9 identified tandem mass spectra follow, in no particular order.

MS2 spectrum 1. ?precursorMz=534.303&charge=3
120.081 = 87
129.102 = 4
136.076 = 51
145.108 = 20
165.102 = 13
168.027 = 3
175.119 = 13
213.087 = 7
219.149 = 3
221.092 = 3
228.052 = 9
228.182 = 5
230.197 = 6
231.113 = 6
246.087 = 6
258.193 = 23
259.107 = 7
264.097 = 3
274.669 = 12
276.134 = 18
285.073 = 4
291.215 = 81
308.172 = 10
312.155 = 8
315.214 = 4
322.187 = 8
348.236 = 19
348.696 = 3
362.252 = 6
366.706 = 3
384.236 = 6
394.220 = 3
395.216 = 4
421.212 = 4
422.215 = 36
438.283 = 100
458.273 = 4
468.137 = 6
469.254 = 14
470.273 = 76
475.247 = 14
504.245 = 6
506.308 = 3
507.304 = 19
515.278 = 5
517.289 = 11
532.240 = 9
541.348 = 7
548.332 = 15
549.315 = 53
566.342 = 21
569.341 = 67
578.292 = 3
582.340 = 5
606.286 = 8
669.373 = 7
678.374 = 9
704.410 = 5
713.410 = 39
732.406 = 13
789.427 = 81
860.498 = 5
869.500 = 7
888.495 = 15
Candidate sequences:
- [iTRAQ4plex]-LPDVYGVFQFK[iTRAQ4plex] 99%
Mods: an iTRAQ 4-plex tag on the N-terminus and an iTRAQ 4-plex tag on K11; Formula: C73[13C]6H117N15[15N]2O18; Backbone bonds with an ion: 9 of 10; From protein: Dolichyl-diphosphooligosaccharide--protein glycosyltransferase 48 kDa subunit (Ddost, O54734); Stretches of unproven order: P2-D3
What each peak is: 291.215 [y1], 438.283 [y2], 566.342 [y3], 713.410 [y4], 869.500 [y6], 258.193 [b1], 470.273 [b3], 569.341 [b4], 732.406 [b5], 789.427 [b6], 888.495 [b7], 548.332 [y3-H2O], 549.315 [y3-NH3], 348.696 [y4-NH3++], 230.197 [a1], 541.348 [a4], 704.410 [a5], 860.498 [a7], 213.087 [internal PD], 221.092 [internal YG], 276.134 [internal FQ], 312.155 [internal PDV], 532.240 [internal PDVYG], 120.081 [imm. F], 136.076 [imm. Y], 145.108 [intact tag]

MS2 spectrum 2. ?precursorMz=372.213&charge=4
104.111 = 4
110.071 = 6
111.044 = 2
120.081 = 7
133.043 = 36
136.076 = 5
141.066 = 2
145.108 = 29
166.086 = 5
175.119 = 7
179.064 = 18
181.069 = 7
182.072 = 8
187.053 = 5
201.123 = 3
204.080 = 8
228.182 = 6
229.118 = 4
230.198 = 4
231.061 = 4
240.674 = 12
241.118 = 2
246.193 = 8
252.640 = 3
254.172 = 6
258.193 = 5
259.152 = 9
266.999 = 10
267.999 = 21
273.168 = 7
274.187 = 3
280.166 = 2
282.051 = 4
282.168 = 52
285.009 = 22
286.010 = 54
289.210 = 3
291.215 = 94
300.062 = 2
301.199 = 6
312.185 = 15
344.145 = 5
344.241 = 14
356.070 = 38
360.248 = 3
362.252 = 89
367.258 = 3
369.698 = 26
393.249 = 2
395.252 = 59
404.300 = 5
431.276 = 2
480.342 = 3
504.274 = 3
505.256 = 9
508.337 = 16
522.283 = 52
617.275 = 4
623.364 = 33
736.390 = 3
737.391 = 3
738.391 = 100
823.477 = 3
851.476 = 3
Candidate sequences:
- [iTRAQ4plex]-HILDDIIC[Carbamidomethyl]AK[iTRAQ4plex] 99%
Mods: an iTRAQ 4-plex tag on the N-terminus, carbamidomethylation on C8 and an iTRAQ 4-plex tag on K10; Formula: C60[13C]6H112N16[15N]2O18S; Backbone bonds with an ion: 9 of 9; From protein: Sperm acrosome-associated protein 5 (Spaca5, A2AE20); Stretches of unproven order: none
What each peak is: 291.215 [y1], 362.252 [y2], 522.283 [y3], 282.168 [b1], 395.252 [b2], 508.337 [b3], 623.364 [b4], 312.185 [b4++], 738.391 [b5], 369.698 [b5++], 851.476 [b6], 274.187 [y1-NH3], 344.241 [y2-H2O], 504.274 [y3-H2O], 505.256 [y3-NH3], 254.172 [a1], 367.258 [a2], 480.342 [a3], 823.477 [a6], 201.123 [internal LD-CO], 229.118 [internal LD], 231.061 [internal DD], 344.145 [internal LDD], 110.071 [imm. H], 133.043 [imm. C(cam)], 145.108 [intact tag]

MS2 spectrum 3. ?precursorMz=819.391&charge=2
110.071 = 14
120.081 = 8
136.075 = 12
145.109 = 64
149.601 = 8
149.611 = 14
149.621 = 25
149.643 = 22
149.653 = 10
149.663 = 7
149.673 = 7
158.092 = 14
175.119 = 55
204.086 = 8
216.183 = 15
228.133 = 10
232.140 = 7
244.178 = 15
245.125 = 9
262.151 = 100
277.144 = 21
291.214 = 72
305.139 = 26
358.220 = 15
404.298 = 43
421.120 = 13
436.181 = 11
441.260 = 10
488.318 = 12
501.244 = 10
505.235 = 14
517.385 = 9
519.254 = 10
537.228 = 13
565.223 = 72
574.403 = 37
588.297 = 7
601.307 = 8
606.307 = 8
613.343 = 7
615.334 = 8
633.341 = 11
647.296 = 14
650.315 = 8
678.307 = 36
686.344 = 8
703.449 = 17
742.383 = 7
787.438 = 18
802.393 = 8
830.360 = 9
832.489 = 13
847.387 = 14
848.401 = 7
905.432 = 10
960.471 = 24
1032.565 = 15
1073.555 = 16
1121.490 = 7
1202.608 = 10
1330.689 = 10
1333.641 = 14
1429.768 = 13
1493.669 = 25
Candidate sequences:
- [iTRAQ4plex]-C[Carbamidomethyl]MEIINVEAGDSR 99%
Mods: an iTRAQ 4-plex tag on the N-terminus and carbamidomethylation on C1; Formula: C63[13C]3H112N19[15N]O24S2; Backbone bonds with an ion: 9 of 12; From protein: Glycoprotein-N-acetylgalactosamine 3-beta-galactosyltransferase 1 (C1galt1, Q9JJ06); Stretches of unproven order: V7-E8, A9-D11
What each peak is: 175.119 [y1], 262.151 [y2], 505.235 [y5], 847.387 [y8], 960.471 [y9], 1073.555 [y10], 1202.608 [y11], 1333.641 [y12], 305.139 [b1], 436.181 [b2], 565.223 [b3], 678.307 [b4], 905.432 [b6], 158.092 [y1-NH3], 245.125 [y2-NH3], 830.360 [y8-NH3], 277.144 [a1], 537.228 [a3], 650.315 [a4], 228.133 [internal IN], 145.109 [intact tag]

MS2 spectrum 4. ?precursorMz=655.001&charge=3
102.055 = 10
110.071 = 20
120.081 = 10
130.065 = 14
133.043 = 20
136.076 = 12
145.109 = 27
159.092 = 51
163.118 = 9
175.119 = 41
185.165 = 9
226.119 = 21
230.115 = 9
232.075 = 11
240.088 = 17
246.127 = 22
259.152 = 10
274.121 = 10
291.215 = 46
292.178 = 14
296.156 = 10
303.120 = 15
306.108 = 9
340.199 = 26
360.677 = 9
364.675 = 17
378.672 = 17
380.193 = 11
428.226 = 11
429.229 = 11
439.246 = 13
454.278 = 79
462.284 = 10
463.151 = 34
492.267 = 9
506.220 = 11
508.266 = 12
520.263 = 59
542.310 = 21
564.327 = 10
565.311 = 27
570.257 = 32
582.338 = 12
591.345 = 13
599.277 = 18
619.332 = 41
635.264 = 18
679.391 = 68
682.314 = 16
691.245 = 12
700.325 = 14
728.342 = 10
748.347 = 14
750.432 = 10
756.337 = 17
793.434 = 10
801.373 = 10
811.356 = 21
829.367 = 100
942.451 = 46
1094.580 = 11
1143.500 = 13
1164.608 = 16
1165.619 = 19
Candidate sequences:
- [iTRAQ4plex]-FFC[Carbamidomethyl]TELVENPQYK[iTRAQ4plex] 99%
Mods: an iTRAQ 4-plex tag on the N-terminus, carbamidomethylation on C3 and an iTRAQ 4-plex tag on K13; Formula: C85[13C]6H135N19[15N]2O25S; Backbone bonds with an ion: 11 of 12; Stretches of unproven order: V7-E8
What each peak is: 291.215 [y1], 454.278 [y2], 582.338 [y3], 679.391 [y4], 340.199 [y4++], 793.434 [y5], 292.178 [b1], 439.246 [b2], 599.277 [b3], 700.325 [b4], 829.367 [b5], 942.451 [b6], 564.327 [y3-H2O], 565.311 [y3-NH3], 682.314 [b4-H2O], 811.356 [b5-H2O], 801.373 [a5], 102.055 [imm. E], 120.081 [imm. F], 133.043 [imm. C(cam)], 136.076 [imm. Y], 145.109 [intact tag]

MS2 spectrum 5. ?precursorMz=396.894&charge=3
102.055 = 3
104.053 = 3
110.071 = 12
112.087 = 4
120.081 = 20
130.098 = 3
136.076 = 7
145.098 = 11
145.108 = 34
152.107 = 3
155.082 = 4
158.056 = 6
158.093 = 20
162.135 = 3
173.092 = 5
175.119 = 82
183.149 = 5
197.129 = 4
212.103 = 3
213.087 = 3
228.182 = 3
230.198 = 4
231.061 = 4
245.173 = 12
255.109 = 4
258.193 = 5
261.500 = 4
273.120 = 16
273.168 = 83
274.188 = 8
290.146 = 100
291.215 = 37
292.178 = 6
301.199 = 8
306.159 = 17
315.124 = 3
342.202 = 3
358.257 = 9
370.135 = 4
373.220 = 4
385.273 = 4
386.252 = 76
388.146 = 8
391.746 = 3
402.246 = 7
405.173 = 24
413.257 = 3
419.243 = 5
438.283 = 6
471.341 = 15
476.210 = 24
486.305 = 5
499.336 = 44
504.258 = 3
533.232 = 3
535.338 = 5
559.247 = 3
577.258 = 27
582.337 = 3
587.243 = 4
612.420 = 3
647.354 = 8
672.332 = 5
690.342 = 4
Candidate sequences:
- [iTRAQ4plex]-QLLLTADDR 99%
Mods: an iTRAQ 4-plex tag on the N-terminus; Formula: C48[13C]3H89N14[15N]O17; Backbone bonds with an ion: 8 of 8; Stretches of unproven order: none
What each peak is: 175.119 [y1], 290.146 [y2], 405.173 [y3], 476.210 [y4], 577.258 [y5], 690.342 [y6], 273.168 [b1], 386.252 [b2], 499.336 [b3], 612.420 [b4], 158.093 [y1-NH3], 273.120 [y2-NH3], 388.146 [y3-NH3], 559.247 [y5-H2O], 672.332 [y6-H2O], 245.173 [a1], 358.257 [a2], 471.341 [a3], 145.098 [internal TA-CO], 155.082 [internal TA-H2O], 173.092 [internal TA], 231.061 [internal DD], 112.087 [imm. R-NH3], 145.108 [intact tag]

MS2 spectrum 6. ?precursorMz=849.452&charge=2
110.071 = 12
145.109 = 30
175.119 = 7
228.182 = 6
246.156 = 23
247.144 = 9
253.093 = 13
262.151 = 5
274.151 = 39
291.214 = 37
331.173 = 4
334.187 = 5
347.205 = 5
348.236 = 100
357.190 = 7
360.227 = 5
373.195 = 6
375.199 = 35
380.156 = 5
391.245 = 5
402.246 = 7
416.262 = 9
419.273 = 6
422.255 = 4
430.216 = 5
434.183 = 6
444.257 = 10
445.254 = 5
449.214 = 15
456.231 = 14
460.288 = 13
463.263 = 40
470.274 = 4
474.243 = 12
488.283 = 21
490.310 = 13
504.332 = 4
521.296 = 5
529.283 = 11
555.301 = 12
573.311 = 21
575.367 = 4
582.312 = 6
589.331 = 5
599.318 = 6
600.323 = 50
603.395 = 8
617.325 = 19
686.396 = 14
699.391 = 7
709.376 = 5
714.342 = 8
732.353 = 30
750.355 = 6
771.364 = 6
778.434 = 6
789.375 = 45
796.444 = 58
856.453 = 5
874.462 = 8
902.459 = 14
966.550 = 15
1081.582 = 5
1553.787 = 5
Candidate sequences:
- [iTRAQ4plex]-ETLEDGLPVHDGK[iTRAQ4plex] 99%
Mods: an iTRAQ 4-plex tag on the N-terminus and an iTRAQ 4-plex tag on K13; Formula: C68[13C]6H120N18[15N]2O25; Backbone bonds with an ion: 12 of 12; From protein: Heme oxygenase 2 (Hmox2, O70252); Stretches of unproven order: none
What each peak is: 291.214 [y1], 348.236 [y2], 463.263 [y3], 600.323 [y4], 699.391 [y5], 796.444 [y6], 966.550 [y8], 1081.582 [y9], 274.151 [b1], 375.199 [b2], 488.283 [b3], 617.325 [b4], 732.353 [b5], 789.375 [b6], 902.459 [b7], 445.254 [y3-H2O], 582.312 [y4-H2O], 778.434 [y6-H2O], 357.190 [b2-H2O], 470.274 [b3-H2O], 599.318 [b4-H2O], 714.342 [b5-H2O], 771.364 [b6-H2O], 246.156 [a1], 347.205 [a2], 460.288 [a3], 589.331 [a4], 874.462 [a7], 253.093 [internal HD], 334.187 [internal PVH], 449.214 [internal PVHD], 110.071 [imm. H], 145.109 [intact tag]

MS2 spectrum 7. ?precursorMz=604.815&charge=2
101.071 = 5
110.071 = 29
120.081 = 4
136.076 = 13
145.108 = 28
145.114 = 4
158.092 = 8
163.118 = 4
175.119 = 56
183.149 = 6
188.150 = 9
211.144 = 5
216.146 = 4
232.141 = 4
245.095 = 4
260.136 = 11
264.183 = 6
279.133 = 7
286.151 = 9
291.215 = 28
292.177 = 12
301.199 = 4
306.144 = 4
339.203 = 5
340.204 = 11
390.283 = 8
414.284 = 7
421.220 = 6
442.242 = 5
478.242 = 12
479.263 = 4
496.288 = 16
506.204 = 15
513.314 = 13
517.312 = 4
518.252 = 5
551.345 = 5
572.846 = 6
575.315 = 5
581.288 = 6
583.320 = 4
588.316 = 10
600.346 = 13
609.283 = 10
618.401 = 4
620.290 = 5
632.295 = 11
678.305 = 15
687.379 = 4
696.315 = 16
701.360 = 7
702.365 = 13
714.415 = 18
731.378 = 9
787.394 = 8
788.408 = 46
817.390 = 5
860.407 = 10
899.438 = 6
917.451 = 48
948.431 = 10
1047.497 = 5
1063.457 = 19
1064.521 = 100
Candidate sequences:
- [iTRAQ4plex]-FEGMSPLQR 99%
Mods: an iTRAQ 4-plex tag on the N-terminus; Formula: C50[13C]3H85N14[15N]O15S; Backbone bonds with an ion: 6 of 8; From protein: BolA-like protein 1 (Bola1, Q9D8S9); Stretches of unproven order: P6-Q8
What each peak is: 175.119 [y1], 513.314 [y4], 600.346 [y5], 788.408 [y7], 917.451 [y8], 292.177 [b1], 421.220 [b2], 478.242 [b3], 609.283 [b4], 696.315 [b5], 158.092 [y1-NH3], 286.151 [y2-NH3], 496.288 [y4-NH3], 583.320 [y5-NH3], 899.438 [y8-H2O], 678.305 [b5-H2O], 264.183 [a1], 581.288 [a4], 339.203 [internal PLQ], 101.071 [imm. Q], 120.081 [imm. F], 145.108 [intact tag]

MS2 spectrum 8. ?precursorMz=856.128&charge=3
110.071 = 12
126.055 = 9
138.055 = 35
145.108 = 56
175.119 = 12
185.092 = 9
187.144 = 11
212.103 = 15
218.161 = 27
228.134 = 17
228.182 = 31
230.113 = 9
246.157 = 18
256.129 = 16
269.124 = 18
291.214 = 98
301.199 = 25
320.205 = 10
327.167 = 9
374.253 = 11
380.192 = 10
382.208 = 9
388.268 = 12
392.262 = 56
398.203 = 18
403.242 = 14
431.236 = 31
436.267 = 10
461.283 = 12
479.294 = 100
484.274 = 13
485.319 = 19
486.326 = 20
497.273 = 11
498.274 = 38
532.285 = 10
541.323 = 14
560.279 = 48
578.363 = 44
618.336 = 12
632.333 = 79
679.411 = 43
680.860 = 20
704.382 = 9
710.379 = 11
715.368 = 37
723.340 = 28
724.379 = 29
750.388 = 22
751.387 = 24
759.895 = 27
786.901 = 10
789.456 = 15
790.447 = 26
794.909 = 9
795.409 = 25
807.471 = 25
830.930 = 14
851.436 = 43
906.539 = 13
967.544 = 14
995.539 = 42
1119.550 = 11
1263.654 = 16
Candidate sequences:
- [iTRAQ4plex]-TGQEYK[iTRAQ4plex]PGNPSAAAVQTVSTK[iTRAQ4plex] 99%
Mods: an iTRAQ 4-plex tag on the N-terminus, an iTRAQ 4-plex tag on K6 and an iTRAQ 4-plex tag on K21; Formula: C103[13C]9H184N29[15N]3O36; Backbone bonds with an ion: 17 of 20; From protein: Bifunctional glutamate/proline--tRNA ligase (Eprs1, Q8CGC7); Stretches of unproven order: G2-Q3, P7-N9
What each peak is: 291.214 [y1], 392.262 [y2], 479.294 [y3], 578.363 [y4], 679.411 [y5], 807.471 [y6], 906.539 [y7], 246.157 [b1], 431.236 [b3], 560.279 [b4], 723.340 [b5], 995.539 [b6], 498.274 [b6++], 1263.654 [b9], 632.333 [b9++], 680.860 [b10++], 724.379 [b11++], 759.895 [b12++], 795.409 [b13++], 830.930 [b14++], 374.253 [y2-H2O], 461.283 [y3-H2O], 789.456 [y6-H2O], 790.447 [y6-NH3], 715.368 [b11-H2O++], 751.387 [b12-NH3++], 786.901 [b13-NH3++], 218.161 [a1], 403.242 [a3], 532.285 [a4], 967.544 [a6], 185.092 [internal PS], 212.103 [internal NP], 228.134 [internal VQ], 230.113 [internal QT], 256.129 [internal PSA], 269.124 [internal PGN], 327.167 [internal PSAA], 398.203 [internal PSAAA], 436.267 [internal YK[iTRAQ4plex]], 497.273 [internal PSAAAV], 541.323 [internal K[iTRAQ4plex]PGN], 145.108 [intact tag]

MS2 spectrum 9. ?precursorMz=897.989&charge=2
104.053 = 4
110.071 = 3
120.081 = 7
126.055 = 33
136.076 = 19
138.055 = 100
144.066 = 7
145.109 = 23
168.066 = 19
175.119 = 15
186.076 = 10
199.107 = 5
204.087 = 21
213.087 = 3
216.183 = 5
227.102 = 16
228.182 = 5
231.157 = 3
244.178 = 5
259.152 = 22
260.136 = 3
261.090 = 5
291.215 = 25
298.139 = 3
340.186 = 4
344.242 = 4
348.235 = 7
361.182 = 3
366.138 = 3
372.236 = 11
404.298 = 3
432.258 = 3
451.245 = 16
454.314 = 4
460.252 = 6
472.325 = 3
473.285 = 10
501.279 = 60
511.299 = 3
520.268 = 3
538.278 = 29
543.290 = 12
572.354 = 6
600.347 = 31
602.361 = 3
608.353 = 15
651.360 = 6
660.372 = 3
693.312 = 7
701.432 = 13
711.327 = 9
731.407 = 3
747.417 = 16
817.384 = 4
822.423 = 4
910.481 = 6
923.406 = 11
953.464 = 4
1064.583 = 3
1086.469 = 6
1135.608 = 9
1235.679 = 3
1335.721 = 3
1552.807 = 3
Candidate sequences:
- [iTRAQ4plex]-VSETVAFTDVNSILR 90%
Mods: an iTRAQ 4-plex tag on the N-terminus; Formula: C76[13C]3H131N20[15N]O26; Backbone bonds with an ion: 7 of 14; From protein: Bifunctional glutamate/proline--tRNA ligase (Eprs1, Q8CGC7); Stretches of unproven order: S2-E3, T4-V5, F7-D9, N11-L14
What each peak is: 175.119 [y1], 602.361 [y5], 701.432 [y6], 1064.583 [y9], 1135.608 [y10], 1335.721 [y12], 244.178 [b1], 460.252 [b3], 660.372 [b5], 731.407 [b6], 543.290 [b4-H2O], 216.183 [a1], 432.258 [a3], 120.081 [imm. F], 145.109 [intact tag]

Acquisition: In terms of species, the sample is from Mus musculus. Sample conditions: material: sperm; itraq mix: Cmtm4 knockout and wild type. The digestion used trypsin. Instrument used: Q Exactive.